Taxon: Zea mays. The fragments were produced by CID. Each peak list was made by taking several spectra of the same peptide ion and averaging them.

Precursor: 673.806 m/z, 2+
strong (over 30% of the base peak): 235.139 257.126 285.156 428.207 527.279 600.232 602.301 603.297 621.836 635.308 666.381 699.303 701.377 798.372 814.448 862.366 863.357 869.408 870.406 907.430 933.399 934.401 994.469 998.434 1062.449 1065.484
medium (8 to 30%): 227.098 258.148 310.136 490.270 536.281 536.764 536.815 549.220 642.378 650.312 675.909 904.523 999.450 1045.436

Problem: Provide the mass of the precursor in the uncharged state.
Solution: Using (m/z − 1.00728) × 2, the mass is 1345.597 Da.

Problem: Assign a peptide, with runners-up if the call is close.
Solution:
#1 NAVEAYVYDM[Oxidation]R 99%

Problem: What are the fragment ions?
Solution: 600.232 -> y4, 699.303 -> y5, 862.366 -> y6, 933.399 -> y7, 1062.449 -> y8, 285.156 -> b3, 258.148 -> y2-CH4SO, 635.308 -> y5-CH4SO, 798.372 -> y6-CH4SO, 869.408 -> y7-CH4SO, 998.434 -> y8-CH4SO, 1045.436 -> y8-NH3, 863.357 -> y6 isotope, 999.450 -> y8-CH4SO isotope

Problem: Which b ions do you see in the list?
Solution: b3.

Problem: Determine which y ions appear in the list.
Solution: y4, y5, y6, y7 and y8.